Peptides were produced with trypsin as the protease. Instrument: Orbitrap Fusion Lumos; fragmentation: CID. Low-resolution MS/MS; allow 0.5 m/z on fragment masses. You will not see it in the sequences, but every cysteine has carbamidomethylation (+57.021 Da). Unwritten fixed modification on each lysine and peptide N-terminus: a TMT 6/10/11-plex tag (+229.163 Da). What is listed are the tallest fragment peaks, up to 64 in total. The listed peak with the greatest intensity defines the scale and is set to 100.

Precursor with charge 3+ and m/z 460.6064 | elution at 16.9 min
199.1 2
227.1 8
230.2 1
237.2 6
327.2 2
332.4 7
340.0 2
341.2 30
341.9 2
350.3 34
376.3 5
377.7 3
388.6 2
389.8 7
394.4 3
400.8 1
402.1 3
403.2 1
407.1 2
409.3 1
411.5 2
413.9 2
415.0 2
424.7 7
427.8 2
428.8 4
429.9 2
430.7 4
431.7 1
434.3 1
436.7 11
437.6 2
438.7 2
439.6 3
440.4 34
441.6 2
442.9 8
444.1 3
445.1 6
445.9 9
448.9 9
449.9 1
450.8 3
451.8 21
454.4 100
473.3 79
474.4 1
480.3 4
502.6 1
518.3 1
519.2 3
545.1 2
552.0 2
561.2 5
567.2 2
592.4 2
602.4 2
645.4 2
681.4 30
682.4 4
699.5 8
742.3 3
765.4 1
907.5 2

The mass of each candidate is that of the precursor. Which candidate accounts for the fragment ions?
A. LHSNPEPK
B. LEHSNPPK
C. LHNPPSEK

Answer: A (LHSNPEPK). Compare the matched b and y ions: 17 for A, 7 for B and 8 for C.

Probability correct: 0.99
Peak assignments: [(237.2, "y2++"), (341.2, "b4++"), (350.3, "y4++"), (376.3, "y1"), (389.8, "b5++"), (450.8, "y6++"), (454.4, "b6++"), (473.3, "y2"), (474.4, "y2 isotope"), (480.3, "b2"), (519.2, "y7++"), (602.4, "y3"), (681.4, "b4"), (699.5, "y4"), (907.5, "b6")]